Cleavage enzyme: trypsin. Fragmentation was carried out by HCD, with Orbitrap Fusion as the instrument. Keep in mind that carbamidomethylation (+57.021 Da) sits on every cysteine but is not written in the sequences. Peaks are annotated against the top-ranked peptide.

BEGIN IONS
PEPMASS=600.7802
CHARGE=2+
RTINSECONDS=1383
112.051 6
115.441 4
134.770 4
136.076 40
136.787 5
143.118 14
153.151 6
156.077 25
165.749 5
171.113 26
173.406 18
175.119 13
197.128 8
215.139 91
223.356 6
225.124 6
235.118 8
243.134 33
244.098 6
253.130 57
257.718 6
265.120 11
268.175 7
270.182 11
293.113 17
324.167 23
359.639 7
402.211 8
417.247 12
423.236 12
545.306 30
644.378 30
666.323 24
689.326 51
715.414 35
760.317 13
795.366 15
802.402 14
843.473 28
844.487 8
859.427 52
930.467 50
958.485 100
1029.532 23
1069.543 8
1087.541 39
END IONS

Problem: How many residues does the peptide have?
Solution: 10 residues long.

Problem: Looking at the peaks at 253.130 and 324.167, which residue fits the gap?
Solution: That is a gap of 71.037, so it matches alanine (A) (residue mass 71.037).

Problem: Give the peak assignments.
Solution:
136.076 Y immonium
156.077 y1
215.139 a2
225.124 b2-H2O
235.118 y2-H2O
243.134 b2
253.130 y2
324.167 y3
423.236 y4
666.323 y6
760.317 b6-H2O
795.366 y7

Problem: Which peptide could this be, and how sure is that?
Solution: EIYENEVAPH
Posterior probability: 99%

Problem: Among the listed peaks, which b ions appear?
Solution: b2.

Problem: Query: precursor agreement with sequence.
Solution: The error is 0.0 ppm, given a calculated m/z of 600.7802.